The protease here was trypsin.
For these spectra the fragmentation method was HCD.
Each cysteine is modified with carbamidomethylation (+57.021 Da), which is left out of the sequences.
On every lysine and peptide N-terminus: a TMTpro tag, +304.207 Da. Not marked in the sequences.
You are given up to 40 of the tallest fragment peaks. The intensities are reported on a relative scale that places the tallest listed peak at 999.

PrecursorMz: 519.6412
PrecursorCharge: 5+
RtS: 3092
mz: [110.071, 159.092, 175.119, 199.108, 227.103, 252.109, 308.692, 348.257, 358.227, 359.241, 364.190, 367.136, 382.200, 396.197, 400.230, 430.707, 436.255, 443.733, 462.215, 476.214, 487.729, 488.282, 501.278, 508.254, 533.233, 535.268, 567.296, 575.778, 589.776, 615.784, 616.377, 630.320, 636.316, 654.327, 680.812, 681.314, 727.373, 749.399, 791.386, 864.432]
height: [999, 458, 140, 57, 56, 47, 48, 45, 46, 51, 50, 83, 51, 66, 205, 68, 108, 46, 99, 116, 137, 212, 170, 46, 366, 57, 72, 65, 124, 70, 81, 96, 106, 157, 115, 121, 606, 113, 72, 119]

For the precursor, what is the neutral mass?
Neutral mass: 2593.170 Da; formula: (m/z − 1.00728) × 5.

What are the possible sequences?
{"MMSHCNLWDNHHPETPQR": "99%"}

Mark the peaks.
110.071  immonium H
727.373  y6+
159.092  immonium W
533.233  b6++
400.230  y3+
501.278  y4+
654.327  b3+
175.119  y1+
589.776  b7++
864.432  y7+
476.214  b5++
436.255  b1+
636.316  b3-H2O+
630.320  y5+
367.136  internal DNH
567.296  b2+
791.386  b4+
615.784  y10++
396.197  b4++
199.108  internal TP
227.103  internal PE
364.190  y6++
252.109  internal NH